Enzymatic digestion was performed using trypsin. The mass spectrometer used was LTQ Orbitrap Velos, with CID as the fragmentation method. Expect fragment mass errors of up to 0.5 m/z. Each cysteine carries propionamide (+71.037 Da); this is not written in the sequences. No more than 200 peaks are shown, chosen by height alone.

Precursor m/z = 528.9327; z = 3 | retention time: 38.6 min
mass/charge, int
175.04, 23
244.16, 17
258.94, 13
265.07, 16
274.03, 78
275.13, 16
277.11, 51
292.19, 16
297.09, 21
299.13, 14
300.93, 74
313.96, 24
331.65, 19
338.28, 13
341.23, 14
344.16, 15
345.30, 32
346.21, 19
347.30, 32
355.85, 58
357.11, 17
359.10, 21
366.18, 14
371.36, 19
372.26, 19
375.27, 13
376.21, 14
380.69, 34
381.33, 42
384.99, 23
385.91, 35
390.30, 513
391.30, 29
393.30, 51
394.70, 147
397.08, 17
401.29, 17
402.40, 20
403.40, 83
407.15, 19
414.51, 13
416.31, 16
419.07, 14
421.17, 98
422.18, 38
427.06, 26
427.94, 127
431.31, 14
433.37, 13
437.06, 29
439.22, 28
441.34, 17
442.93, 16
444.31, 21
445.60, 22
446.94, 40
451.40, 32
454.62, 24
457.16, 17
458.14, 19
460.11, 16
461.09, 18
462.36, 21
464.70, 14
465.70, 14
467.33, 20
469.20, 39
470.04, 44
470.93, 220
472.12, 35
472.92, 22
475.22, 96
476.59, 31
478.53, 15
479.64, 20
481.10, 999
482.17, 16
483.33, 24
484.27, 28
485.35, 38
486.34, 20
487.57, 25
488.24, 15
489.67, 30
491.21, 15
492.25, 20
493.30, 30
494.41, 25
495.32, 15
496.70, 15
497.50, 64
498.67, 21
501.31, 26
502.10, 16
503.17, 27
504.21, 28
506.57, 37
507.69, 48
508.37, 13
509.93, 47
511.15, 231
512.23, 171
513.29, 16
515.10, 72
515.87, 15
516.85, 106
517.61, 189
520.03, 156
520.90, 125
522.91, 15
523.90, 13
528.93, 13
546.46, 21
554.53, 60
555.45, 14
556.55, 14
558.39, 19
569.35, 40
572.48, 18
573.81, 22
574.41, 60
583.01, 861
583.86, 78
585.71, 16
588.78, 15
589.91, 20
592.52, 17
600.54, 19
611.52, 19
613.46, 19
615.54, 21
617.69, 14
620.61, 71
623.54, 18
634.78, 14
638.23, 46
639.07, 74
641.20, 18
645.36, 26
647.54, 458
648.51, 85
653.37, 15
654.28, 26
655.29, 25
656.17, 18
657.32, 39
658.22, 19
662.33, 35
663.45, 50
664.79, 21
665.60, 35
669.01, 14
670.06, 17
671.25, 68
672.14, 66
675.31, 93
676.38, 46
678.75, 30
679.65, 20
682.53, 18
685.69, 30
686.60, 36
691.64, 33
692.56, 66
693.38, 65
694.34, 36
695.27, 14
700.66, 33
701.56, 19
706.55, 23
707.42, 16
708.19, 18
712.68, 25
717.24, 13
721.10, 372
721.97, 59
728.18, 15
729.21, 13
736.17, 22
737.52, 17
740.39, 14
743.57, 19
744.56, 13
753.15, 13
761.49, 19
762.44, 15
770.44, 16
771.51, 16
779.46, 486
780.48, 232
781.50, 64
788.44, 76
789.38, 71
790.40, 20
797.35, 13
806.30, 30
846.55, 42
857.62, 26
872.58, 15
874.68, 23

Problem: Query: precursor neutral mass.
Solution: Applying (m/z − 1.00728) × 3 yields 1583.776 Da.

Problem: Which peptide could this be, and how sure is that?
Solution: GSFEGNTIPAVPMHK, 0.99

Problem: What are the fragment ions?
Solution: 481.10 = y13+++; 583.01 = y11++; 390.30 = y7++; 779.46 = y7; 647.54 = y12++; 721.10 = y13++; 780.48 = y7 iso1; 394.70 = b8-H2O++; 421.17 = b4; 675.31 = b7-H2O; 676.38 = b7-H2O iso1; 422.18 = b4 iso1; 806.30 = b8

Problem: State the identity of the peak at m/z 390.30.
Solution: Peak at m/z 390.30, assigned y7++: the last 7 residues (PAVPMHK), charge 2+.

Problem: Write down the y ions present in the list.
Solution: y7, y11, y12 and y13.

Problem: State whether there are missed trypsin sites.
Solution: None.